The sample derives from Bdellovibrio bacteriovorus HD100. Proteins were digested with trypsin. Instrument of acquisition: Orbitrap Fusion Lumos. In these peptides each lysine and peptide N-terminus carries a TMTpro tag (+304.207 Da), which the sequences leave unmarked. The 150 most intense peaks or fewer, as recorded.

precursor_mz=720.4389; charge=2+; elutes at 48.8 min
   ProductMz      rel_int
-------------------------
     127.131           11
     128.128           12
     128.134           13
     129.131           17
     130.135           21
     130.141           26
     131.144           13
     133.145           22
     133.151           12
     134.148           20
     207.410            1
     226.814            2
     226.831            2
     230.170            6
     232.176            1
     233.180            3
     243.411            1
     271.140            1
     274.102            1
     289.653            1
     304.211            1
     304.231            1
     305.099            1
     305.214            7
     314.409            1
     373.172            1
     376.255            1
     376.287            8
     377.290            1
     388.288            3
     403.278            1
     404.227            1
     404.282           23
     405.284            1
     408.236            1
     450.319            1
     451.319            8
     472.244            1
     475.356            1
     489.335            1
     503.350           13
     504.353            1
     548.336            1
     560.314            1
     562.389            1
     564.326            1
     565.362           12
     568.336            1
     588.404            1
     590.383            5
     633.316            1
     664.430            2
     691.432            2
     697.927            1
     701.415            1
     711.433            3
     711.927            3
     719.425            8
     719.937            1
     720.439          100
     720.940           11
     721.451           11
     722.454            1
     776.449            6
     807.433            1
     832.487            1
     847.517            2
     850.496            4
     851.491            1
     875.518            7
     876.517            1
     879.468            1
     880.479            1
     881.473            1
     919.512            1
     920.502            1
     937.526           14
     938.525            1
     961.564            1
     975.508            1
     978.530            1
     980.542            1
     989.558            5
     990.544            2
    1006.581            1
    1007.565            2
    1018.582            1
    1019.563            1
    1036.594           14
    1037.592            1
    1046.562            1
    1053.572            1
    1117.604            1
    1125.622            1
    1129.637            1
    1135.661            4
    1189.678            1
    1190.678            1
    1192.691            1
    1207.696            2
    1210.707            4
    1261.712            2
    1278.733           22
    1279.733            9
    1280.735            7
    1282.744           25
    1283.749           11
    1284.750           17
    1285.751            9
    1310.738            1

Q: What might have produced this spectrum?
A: VVSEGVNK - confident

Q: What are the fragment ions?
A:
precursor²⁺: 720.439
tag reporter: 130.141
b1: 404.282
tag reporter: 133.145
tag reporter: 130.135
tag reporter: 134.148
tag reporter: 129.131
y7: 1036.594
y6: 937.526
tag reporter: 131.144
tag reporter: 128.134
b2: 503.350
y2: 565.362
tag reporter: 128.128
tag reporter: 133.151
precursor²⁺ 13C: 720.940
tag reporter: 127.131
a1: 376.287
y1: 451.319
tag ion: 305.214
b6: 875.518
b5: 776.449
b7: 989.558
b3: 590.383
y5: 850.496
precursor-H2O²⁺: 711.433
a6: 847.517
y3: 664.430
y7 13C: 1037.592
y2-NH3: 548.336
a2: 475.356
y6 13C: 938.525
b4-H2O: 701.415
y7-NH3: 1019.563
y7-H2O: 1018.582
b1 13C: 405.284
b2 13C: 504.353
a7: 961.564
y6-H2O: 919.512
a3: 562.389
y6-NH3: 920.502
y5-H2O: 832.487
b6 13C: 876.517
a1 13C: 377.290
VSEG internal: 373.172
SEG internal: 274.102
GVN internal: 271.140

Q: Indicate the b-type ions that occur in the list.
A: b1, b2, b3, b5, b6 and b7.